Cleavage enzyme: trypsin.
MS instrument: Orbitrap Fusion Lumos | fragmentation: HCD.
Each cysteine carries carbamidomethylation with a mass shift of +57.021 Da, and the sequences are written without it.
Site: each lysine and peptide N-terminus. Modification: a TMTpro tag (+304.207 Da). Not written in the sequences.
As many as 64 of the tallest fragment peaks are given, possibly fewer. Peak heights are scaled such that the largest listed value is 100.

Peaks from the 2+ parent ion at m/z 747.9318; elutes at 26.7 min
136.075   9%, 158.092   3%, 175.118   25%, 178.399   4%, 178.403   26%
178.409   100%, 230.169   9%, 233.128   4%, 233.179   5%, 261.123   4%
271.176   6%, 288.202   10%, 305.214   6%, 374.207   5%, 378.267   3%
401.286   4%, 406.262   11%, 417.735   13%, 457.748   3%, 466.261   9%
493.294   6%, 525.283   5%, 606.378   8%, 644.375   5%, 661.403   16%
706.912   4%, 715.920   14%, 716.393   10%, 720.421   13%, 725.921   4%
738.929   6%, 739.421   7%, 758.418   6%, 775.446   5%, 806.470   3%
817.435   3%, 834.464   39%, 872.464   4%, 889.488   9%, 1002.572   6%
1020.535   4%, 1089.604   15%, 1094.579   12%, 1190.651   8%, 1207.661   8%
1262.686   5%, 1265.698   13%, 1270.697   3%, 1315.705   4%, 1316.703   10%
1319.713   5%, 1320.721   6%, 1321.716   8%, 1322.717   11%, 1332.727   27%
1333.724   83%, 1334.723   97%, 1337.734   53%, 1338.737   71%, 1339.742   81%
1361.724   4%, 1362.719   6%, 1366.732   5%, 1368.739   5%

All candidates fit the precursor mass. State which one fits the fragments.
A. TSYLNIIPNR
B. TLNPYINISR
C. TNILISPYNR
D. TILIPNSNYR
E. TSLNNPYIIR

Choice E, TSLNNPYIIR. Matched b and y ion counts: 5 for A, 3 for B, 3 for C, 3 for D and 15 for E.

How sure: 0.99
Peaks accounted for: 175.118 -> y1, 288.202 -> y2, 401.286 -> y3, 661.403 -> y5, 775.446 -> y6, 889.488 -> y7, 1002.572 -> y8, 1089.604 -> y9, 406.262 -> b1, 493.294 -> b2, 606.378 -> b3, 720.421 -> b4, 834.464 -> b5, 1094.579 -> b7, 1207.661 -> b8, 158.092 -> y1-NH3, 271.176 -> y2-NH3, 644.375 -> y5-NH3, 758.418 -> y6-NH3, 872.464 -> y7-NH3, 817.435 -> b5-NH3, 378.267 -> a1, 806.470 -> a5, 738.929 -> p-H2O(2+), 739.421 -> p-NH3(2+), 374.207 -> int. PYI, 136.075 -> imm Y, 305.214 -> whole tag